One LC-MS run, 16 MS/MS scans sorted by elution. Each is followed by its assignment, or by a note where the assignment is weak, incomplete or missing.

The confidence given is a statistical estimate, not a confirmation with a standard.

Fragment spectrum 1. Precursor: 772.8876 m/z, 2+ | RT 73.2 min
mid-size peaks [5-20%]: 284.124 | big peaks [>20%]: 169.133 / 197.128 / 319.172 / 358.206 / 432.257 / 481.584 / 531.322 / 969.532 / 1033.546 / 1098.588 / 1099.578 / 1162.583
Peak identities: 319.172 [y(3)]; 1162.583 [y(10)]; 432.257 [y(4)]; 1033.546 [y(9)]; 169.133 [int(PV-CO)]; 531.322 [y(5)]; 197.128 [int(PV)]; 1098.588 [y(10)-CH4SO]; 284.124 [b(3)]
Putative peptide: ADPVEQQM(+15.99)VVIGSR (90%)
Molecular formula: C64H109N19O23S
Bonds covered: 6 of 13
Measured neutral mass: 1543.761 Da

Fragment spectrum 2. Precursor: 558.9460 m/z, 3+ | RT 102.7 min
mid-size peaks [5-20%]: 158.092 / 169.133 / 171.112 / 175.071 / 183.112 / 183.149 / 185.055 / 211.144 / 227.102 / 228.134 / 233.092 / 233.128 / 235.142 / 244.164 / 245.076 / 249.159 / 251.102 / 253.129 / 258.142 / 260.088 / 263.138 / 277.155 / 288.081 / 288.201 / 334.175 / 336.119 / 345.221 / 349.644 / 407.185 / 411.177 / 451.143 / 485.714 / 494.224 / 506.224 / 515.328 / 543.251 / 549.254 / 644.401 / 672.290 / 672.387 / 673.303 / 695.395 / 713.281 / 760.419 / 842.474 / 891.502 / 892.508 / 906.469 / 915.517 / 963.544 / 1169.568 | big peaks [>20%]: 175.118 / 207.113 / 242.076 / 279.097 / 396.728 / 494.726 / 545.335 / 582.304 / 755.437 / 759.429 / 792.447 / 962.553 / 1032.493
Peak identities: 792.447 [y(6)]; 396.728 [y(6)²⁺]; 175.118 [y(1)]; 582.304 [y(4)]; 279.097 [b(2)]; 962.553 [y(8)]; 695.395 [y(5)]; 336.119 [b(3)]; 158.092 [y(1)-NH3]; 251.102 [a(2)]; 288.081 [int(DGD)]; 334.175 [int(YVA)]; 451.143 [b(4)]; 713.281 [b(6)]; 891.502 [y(7)]
Putative peptide: YDGDYVAVPINVH(+57.02)R (70%) or something else (30%)
Measured neutral mass: 1673.816 Da

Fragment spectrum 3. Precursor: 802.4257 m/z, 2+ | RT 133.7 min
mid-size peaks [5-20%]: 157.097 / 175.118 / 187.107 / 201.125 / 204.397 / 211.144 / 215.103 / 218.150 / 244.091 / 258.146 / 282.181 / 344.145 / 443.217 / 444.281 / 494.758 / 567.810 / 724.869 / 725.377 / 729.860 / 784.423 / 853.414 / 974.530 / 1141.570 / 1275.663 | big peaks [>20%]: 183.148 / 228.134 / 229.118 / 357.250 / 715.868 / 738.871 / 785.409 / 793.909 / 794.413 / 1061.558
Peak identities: 1061.558 [y(10)]; 357.250 [y(3)]; 215.103 [b(2)]; 444.281 [y(4)]; 974.530 [y(9)]; 1275.663 [y(12)]; 187.107 [a(2)]; 344.145 [int(DID)]; 443.217 [b(4)]
Putative peptide: VDIDVSTC(+57.02)GVISPLK as its M+1 isotope (99%)
Molecular formula: C69H119N17O24S
Bonds covered: 7 of 14
Measured neutral mass: 1602.837 Da (M+1 peak)

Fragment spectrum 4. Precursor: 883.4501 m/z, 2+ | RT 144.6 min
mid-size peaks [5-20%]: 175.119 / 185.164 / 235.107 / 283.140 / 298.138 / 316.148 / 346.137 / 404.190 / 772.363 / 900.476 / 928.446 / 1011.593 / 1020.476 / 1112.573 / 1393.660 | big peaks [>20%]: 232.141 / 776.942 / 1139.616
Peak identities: 1139.616 [y(12)]; 232.141 [y(2)]; 175.119 [y(1)]; 316.148 [b(3)]; 900.476 [y(9)]; 298.138 [b(3)-H2O]; 404.190 [y(4)]
Putative peptide: VDTFYPAAGLVQVGDGR as its M+1 isotope (90%)
Molecular formula: C79H121N21O25
Bonds covered: 6 of 16
Measured neutral mass: 1764.886 Da (M+1 peak)

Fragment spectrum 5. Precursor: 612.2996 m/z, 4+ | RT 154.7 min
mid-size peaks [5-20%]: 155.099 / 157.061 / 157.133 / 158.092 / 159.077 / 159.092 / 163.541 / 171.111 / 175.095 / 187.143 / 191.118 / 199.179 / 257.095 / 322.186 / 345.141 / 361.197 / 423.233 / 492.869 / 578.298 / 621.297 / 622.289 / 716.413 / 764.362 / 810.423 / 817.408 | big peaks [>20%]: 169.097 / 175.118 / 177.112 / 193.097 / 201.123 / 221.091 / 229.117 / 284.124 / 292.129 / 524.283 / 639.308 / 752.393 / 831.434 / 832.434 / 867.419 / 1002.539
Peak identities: 639.308 [y(5)]; 524.283 [y(4)]; 169.097 [b(2)]; 221.091 [int(YG)]; 193.097 [int(YG-CO)]; 284.124 [int(PAD)]; 175.118 [y(1)]; 752.393 [y(6)]; 201.123 [int(LS)]; 867.419 [y(7)]; 229.117 [int(DL)]; 621.297 [y(5)-H2O]; 423.233 [y(3)]; 322.186 [y(2)]; 159.077 [int(TG)]; 345.141 [int(TGAD)]; 171.111 [int(GL)]; 158.092 [y(1)-NH3]
Putative peptide: PAPADLSIDHYGLTGADLDTTFR (90%)
Molecular formula: C108H164N28O37
Bonds covered: 8 of 22
Measured neutral mass: 2445.169 Da

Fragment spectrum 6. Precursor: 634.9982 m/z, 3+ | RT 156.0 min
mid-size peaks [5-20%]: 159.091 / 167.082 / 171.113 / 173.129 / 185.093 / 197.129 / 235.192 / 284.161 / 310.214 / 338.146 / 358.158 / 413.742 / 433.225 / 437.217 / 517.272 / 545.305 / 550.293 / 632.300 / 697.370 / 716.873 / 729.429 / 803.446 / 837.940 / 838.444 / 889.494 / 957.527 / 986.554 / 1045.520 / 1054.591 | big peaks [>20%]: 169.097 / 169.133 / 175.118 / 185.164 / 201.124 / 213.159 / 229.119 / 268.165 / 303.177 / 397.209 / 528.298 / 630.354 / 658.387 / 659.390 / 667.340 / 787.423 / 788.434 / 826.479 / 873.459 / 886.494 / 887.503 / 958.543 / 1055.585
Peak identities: 175.118 [y(1)]; 229.119 [b(2)]; 667.340 [y(13)²⁺]; 201.124 [a(2)]; 632.300 [y(6)]; 716.873 [y(14)²⁺]; 1045.520 [b(10)]; 838.444 [y(16)²⁺ M+1]; 837.940 [y(16)²⁺]; 358.158 [b(3)]
Putative peptide: VEELVGAPIDIISTGPDR, carrying a sodium ion in place of a proton (+21.982 Da) at an undetermined site (40%) or something else (60%)
Measured neutral mass: 1901.973 Da

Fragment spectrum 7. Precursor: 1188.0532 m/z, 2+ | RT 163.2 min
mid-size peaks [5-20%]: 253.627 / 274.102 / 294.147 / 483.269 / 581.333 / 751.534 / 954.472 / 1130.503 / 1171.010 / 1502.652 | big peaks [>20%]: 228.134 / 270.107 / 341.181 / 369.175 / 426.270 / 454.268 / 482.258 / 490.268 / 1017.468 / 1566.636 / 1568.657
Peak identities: 490.268 [y(4)]; 270.107 [int(PGD)]; 369.175 [int(PGDV)]; 1017.468 [y(8)]; 426.270 [y(4)-CH4SO]; 482.258 [int(PGDVL)]; 1566.636 [y(13)]; 228.134 [b(2)]; 1502.652 [y(13)-CH4SO]; 294.147 [y(2)]
Putative peptide: VQPGDVLVSDMTDPDWEPVM(+15.99)K as its M+1 isotope (90%)
Molecular formula: C103H160N24O36S2
Bonds covered: 5 of 20
Measured neutral mass: 2374.092 Da (M+1 peak)

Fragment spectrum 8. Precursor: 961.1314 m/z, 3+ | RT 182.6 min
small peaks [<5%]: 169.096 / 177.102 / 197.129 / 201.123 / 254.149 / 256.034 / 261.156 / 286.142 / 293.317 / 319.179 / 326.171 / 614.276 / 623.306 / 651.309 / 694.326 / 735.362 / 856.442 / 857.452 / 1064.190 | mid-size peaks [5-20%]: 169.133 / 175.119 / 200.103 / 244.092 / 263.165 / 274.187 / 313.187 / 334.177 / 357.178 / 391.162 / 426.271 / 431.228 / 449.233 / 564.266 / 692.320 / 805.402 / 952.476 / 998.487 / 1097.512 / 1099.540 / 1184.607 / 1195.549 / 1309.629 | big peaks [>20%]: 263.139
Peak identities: 200.103 [b(3)]; 805.402 [y(7)]; 431.228 [y(4)-H2O]; 1195.549 [y(10)]; 952.476 [y(8)]; 692.320 [y(6)]; 564.266 [y(5)]; 449.233 [y(4)]; 334.177 [int(GYL)]; 391.162 [int(DQF)]; 357.178 [int(LDQ)]; 286.142 [int(GVE)]; 261.156 [y(2)]
Putative peptide: AAGFDGVEIHGANGYLLDQFLQDSTNK as its M+1 isotope (85%) or something else (15%)
Molecular formula: C127H190N34O43
Bonds covered: 8 of 26
Measured neutral mass: 2880.372 Da (M+1 peak)

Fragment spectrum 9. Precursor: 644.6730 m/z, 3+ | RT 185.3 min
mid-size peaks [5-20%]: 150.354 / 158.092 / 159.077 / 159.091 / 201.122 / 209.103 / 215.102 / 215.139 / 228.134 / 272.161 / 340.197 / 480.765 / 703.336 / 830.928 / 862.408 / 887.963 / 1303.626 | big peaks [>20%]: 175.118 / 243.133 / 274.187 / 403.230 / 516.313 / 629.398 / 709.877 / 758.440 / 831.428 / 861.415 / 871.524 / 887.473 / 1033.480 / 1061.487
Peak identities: 758.440 [y(6)]; 274.187 [y(2)]; 629.398 [y(5)]; 1061.487 [b(10)]; 516.313 [y(4)]; 175.118 [y(1)]; 861.415 [b(8)]; 709.877 [y(12)²⁺]; 871.524 [y(7)]; 403.230 [y(3)]; 243.133 [int(EI)]; 887.473 [y(15)²⁺]; 830.928 [y(14)²⁺]; 159.077 [b(2)]; 228.134 [int(LN)]; 1303.626 [b(12)]; 272.161 [b(3)]; 158.092 [y(1)-NH3]; 215.139 [int(EI-CO)]
Putative peptide: SALNQPLDAEIELLEVR plus a sodium ion in place of a proton (+21.982 Da), site not determined (90%)
Measured neutral mass: 1930.997 Da

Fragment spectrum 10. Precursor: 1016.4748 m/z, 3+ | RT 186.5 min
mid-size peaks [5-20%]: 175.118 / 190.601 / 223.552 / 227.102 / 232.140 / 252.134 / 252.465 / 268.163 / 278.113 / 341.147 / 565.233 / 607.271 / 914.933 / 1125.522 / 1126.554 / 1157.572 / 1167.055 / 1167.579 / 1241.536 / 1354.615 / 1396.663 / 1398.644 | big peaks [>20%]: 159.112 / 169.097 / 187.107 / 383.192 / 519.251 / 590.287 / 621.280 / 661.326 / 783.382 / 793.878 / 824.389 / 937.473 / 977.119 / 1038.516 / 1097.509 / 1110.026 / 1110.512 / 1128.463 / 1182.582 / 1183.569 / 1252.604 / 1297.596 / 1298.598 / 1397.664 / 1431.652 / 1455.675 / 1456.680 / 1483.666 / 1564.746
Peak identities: 824.389 [y(8)]; 1298.598 [y(13) M+1]; 1297.596 [y(13)]; 1483.666 [b(14)]; 1564.746 [y(16)]; 1182.582 [y(12)]; 159.112 [a(2)]; 169.097 [b(2)-H2O]; 937.473 [y(9)]; 661.326 [y(7)]; 1038.516 [y(10)]; 383.192 [int(PAVD)]; 590.287 [y(6)]; 187.107 [b(2)]; 1128.463 [b(11)]; 1456.680 [a(14) M+1]; 1252.604 [y(24)²⁺]; 519.251 [y(5)]; 1455.675 [a(14)]; 232.140 [y(2)]; 1354.615 [b(13)]; 1241.536 [b(12)]; 1396.663 [y(14)]; 175.118 [y(1)]; 268.163 [int(PAV)]; 341.147 [b(4)-H2O]; 278.113 [int(YN)]; 227.102 [int(EP)]
Putative peptide: SVGDGQGDLYNLLEPAVDGSTIYAASAEGR, carrying a sodium ion in place of a proton (+21.982 Da) at an undetermined site (90%)
Measured neutral mass: 3046.403 Da

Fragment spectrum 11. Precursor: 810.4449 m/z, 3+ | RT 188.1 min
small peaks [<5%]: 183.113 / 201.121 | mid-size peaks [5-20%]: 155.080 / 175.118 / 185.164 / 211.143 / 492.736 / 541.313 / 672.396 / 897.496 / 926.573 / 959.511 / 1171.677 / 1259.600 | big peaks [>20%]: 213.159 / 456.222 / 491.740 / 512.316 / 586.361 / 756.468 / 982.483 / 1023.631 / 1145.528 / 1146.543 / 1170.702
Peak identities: 1023.631 [y(11)]; 756.468 [y(8)]; 982.483 [b(9)]; 1170.702 [y(12)]; 213.159 [int(VI)]; 586.361 [y(6)]; 512.316 [y(11)²⁺]; 1145.528 [b(10)]; 155.080 [int(PG)]; 185.164 [int(VI-CO)]; 926.573 [y(10)]; 175.118 [y(1)]; 211.143 [b(2)]
Putative peptide: IPIAQC(+57.02)NNAYIFPGIGLGVIAAR as its M+1 isotope (90%)
Molecular formula: C111H178N30O29S
Bonds covered: 9 of 22
Measured neutral mass: 2428.313 Da (M+1 peak)

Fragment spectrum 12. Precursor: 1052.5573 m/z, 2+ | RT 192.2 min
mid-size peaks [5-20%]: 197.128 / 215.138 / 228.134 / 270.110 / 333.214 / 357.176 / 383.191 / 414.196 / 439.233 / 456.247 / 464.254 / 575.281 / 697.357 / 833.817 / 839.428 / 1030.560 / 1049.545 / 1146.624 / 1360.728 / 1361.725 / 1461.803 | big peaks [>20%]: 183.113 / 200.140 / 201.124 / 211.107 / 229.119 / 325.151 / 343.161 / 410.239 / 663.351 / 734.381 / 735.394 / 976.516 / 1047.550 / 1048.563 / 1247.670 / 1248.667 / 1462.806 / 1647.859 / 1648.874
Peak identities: 343.161 [b(3)]; 1248.667 [y(12) M+1]; 1247.670 [y(12)]; 325.151 [b(3)-H2O]; 1047.550 [y(10)]; 1648.874 [y(16) M+1]; 1647.859 [y(16)]; 200.140 [int(NI-CO)]; 1462.806 [y(14) M+1]; 663.351 [y(6)]; 976.516 [y(9)]; 201.124 [a(2)]; 734.381 [y(7)]; 229.119 [b(2)]; 211.107 [b(2)-H2O]; 464.254 [y(4)]; 333.214 [y(3)]; 1146.624 [y(11)]; 228.134 [int(NI)]; 1461.803 [y(14)]; 456.247 [b(4)]; 575.281 [y(5)-NH3]; 215.138 [int(TI)]; 197.128 [int(TI-H2O)]
Putative peptide: EVNIGETITVAELAAQMSVK as its M+1 isotope (99%)
Molecular formula: C90H155N23O32S
Bonds covered: 12 of 19
Measured neutral mass: 2103.100 Da (M+1 peak)

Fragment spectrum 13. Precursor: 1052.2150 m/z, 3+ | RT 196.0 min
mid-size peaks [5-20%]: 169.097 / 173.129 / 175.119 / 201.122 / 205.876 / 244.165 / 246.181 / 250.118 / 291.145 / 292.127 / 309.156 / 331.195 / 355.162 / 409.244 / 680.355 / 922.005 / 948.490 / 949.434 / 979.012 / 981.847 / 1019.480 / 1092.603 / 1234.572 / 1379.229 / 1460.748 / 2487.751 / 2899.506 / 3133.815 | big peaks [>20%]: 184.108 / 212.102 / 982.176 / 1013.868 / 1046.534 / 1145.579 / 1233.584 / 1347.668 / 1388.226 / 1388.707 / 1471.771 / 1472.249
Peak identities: 1472.249 [y(27)²⁺]; 1145.579 [y(11)]; 184.108 [a(2)]; 1046.534 [precursor-NH3³⁺]; 1388.226 [y(25)²⁺]; 212.102 [b(2)]; 409.244 [y(3)]; 246.181 [y(2)]; 169.097 [int(PA)]; 355.162 [int(PAGE)]; 922.005 [y(17)²⁺]; 1092.603 [y(20)²⁺]; 680.355 [y(6)]; 292.127 [b(3)-NH3]; 291.145 [b(3)-H2O]; 309.156 [b(3)]
Putative peptide: NPPAGEEEFLLDLITN(+0.98)RVPPGVDEAAYVK (70%) or NPPAGEEEFLLDLITNRVPPGVDEAAYVK as its M+1 isotope (20%)
Either deamidation, or the instrument picked a heavier isotope.
Measured neutral mass: 3153.623 Da

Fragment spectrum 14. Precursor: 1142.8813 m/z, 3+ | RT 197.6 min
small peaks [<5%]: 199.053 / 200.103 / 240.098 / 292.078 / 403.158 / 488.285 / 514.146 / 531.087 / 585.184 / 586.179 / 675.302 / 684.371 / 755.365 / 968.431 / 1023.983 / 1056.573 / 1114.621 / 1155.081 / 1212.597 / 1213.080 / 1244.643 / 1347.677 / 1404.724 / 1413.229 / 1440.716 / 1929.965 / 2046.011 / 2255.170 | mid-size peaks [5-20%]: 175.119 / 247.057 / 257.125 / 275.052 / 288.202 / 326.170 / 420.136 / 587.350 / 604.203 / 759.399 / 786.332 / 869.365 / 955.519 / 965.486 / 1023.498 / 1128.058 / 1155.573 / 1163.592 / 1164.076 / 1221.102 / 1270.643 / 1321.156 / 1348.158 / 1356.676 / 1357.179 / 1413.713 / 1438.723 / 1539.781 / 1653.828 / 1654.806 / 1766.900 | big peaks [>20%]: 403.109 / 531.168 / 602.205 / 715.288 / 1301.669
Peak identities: 602.205 [b(5)]; 531.168 [b(4)]; 715.288 [b(6)]; 403.109 [b(3)]; 1301.669 [y(13)]; 1357.179 [y(26)²⁺ M+1]; 955.519 [y(9)]; 1128.058 [y(21)²⁺]; 587.350 [y(5)]; 1221.102 [y(23)²⁺]; 1321.156 [y(25)²⁺]; 1163.592 [y(22)²⁺]; 1438.723 [y(14)]; 1356.676 [y(26)²⁺]; 1653.828 [y(16)]; 275.052 [b(2)]; 288.202 [y(2)]; 257.125 [int(QQ)]; 1348.158 [y(26)-NH3²⁺]; 965.486 [y(18)²⁺]; 1270.643 [y(24)²⁺]; 175.119 [y(1)]; 326.170 [int(PID)]; 786.332 [b(7)]; 1539.781 [y(15)]; 1766.900 [y(17)]; 247.057 [a(2)]; 869.365 [b(8)-H2O]; 1155.573 [y(22)-NH3²⁺ M+1]; 759.399 [y(7)]; 1056.573 [y(10)]; 1413.229 [y(27)²⁺]; 1244.643 [y(12)]; 1212.597 [y(23)-NH3²⁺]; 968.431 [b(9)-H2O]; 585.184 [b(5)-NH3]; 514.146 [b(4)-NH3]; 1347.677 [y(26)-H2O²⁺]; 200.103 [int(QA)]; 1404.724 [y(27)-NH3²⁺]; 1155.081 [y(22)-NH3²⁺]; 1929.965 [y(18)]; 488.285 [y(4)]; 684.371 [y(6)-H2O]
Putative peptide: C(+39.99)MQQALATVDAPIDYLNTHGTSTPVGDVAEIR (75%) or something else (25%)
Measured neutral mass: 3425.622 Da

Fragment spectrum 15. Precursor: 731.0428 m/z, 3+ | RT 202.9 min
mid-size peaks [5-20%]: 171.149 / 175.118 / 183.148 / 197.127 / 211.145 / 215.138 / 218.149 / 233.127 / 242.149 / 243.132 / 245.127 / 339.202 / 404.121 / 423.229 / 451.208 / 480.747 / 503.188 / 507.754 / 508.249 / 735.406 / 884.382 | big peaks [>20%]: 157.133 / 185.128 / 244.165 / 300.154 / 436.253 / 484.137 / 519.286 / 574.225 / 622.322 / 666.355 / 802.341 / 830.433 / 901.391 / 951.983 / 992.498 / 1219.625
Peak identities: 802.341 [b(7)]; 992.498 [y(9)]; 622.322 [y(6)]; 901.391 [b(8)]; 574.225 [b(5)]; 300.154 [int(AID)]; 436.253 [y(4)]; 735.406 [y(7)]; 884.382 [b(8)-NH3]; 404.121 [b(3)]; 423.229 [y(8)-H2O²⁺]; 503.188 [b(4)]; 218.149 [y(2)]
Putative peptide: C(+57.02)ENVAIDVLALEQLADFAAK as its M+1 isotope (99%)
Molecular formula: C96H156N24O32S
Bonds covered: 10 of 19
Measured neutral mass: 2190.107 Da (M+1 peak)

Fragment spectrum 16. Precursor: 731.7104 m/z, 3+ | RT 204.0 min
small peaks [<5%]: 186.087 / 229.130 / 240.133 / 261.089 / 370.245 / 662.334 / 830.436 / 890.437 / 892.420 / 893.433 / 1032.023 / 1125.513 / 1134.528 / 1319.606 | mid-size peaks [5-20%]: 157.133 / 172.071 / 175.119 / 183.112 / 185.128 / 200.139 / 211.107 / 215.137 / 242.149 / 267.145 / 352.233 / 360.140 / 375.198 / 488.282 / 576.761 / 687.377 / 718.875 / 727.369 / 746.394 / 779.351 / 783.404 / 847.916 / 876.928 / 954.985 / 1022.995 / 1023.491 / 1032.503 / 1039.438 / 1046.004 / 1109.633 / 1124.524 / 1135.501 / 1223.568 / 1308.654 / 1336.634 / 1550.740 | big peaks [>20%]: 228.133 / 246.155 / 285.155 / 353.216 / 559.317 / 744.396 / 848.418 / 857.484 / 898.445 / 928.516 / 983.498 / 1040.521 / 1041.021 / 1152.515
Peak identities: 898.445 [y(16)²⁺]; 744.396 [y(7)]; 983.498 [y(18)²⁺]; 285.155 [b(3)]; 1041.021 [y(19)²⁺ M+1]; 246.155 [y(2)]; 857.484 [y(8)]; 1040.521 [y(19)²⁺]; 1152.515 [b(10)]; 228.133 [b(2)]; 559.317 [y(5)]; 928.516 [y(9)]; 848.418 [y(15)²⁺ M+1]; 488.282 [y(4)]; 175.119 [y(1)]; 687.377 [y(6)]; 847.916 [y(15)²⁺]; 783.404 [y(14)²⁺]; 1336.634 [b(12)]; 157.133 [int(IA-CO)]; 954.985 [y(17)²⁺]; 211.107 [b(2)-NH3]; 1135.501 [b(10)-NH3]; 172.071 [int(NG)]; 718.875 [y(13)²⁺]; 267.145 [b(3)-H2O]; 375.198 [y(3)]; 185.128 [int(IA)]; 1124.524 [a(10)]; 727.369 [y(7)-NH3]; 360.140 [int(TEE)]; 242.149 [int(ALG)]; 200.139 [a(2)]; 215.137 [int(IT)]; 186.087 [int(GQ)]; 662.334 [y(12)²⁺]; 229.130 [y(2)-NH3]; 1319.606 [b(12)-NH3]
Putative peptide: INGITEEIMEIALGQALEAR and a sodium ion in place of a proton (+21.982 Da), position not fixed by the fragments (90%)
Measured neutral mass: 2192.109 Da

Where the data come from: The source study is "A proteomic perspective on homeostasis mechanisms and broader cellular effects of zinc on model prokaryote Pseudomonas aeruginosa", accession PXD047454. Organism of origin: Pseudomonas aeruginosa PAO1. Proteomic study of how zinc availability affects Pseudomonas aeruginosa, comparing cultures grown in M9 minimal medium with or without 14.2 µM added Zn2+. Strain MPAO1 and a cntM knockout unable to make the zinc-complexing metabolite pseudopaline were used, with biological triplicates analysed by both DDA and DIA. Cell pellets lysed in HEPES/SDS, benzonase, DTT/iodoacetamide, magnetic bead (SP3-like) clean-up, trypsin digestion; C18 nanoLC 240-min gradient on Q Exactive, DDA top10 and DIA 24 m/z windows. Sample details: material: cells; medium: M9 minimal medium; time: 16 h (mid-log phase). The protease used was trypsin. The instrument was Q Exactive.